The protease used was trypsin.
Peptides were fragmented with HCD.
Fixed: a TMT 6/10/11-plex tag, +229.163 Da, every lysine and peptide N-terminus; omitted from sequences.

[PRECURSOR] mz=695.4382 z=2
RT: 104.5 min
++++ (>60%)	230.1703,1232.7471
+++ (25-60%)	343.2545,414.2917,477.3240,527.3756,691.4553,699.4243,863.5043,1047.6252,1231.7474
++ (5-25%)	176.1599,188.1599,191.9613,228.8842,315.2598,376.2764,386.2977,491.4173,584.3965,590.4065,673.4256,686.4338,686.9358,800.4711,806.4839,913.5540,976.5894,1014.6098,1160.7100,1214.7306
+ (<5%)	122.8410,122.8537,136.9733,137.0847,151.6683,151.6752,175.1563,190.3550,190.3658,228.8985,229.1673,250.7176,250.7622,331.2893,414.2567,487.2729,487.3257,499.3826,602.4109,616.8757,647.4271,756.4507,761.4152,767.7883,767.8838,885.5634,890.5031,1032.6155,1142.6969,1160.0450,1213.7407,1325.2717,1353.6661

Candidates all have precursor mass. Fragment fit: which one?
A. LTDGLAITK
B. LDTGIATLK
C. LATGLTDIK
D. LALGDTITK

LALGDTITK, labeled D.

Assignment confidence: 99%
Annotated peaks: [(376.28, "y1"), (477.32, "y2"), (590.41, "y3"), (691.46, "y4"), (806.48, "y5"), (863.50, "y6"), (976.59, "y7"), (1047.63, "y8"), (343.25, "b1"), (414.29, "b2"), (527.38, "b3"), (584.40, "b4"), (699.42, "b5"), (800.47, "b6"), (913.55, "b7"), (1014.61, "b8"), (315.26, "a1"), (386.30, "a2"), (499.38, "a3"), (885.56, "a7"), (686.43, "precursor-18^2"), (230.17, "whole tag"), (686.94, "precursor-18^2 isotope")]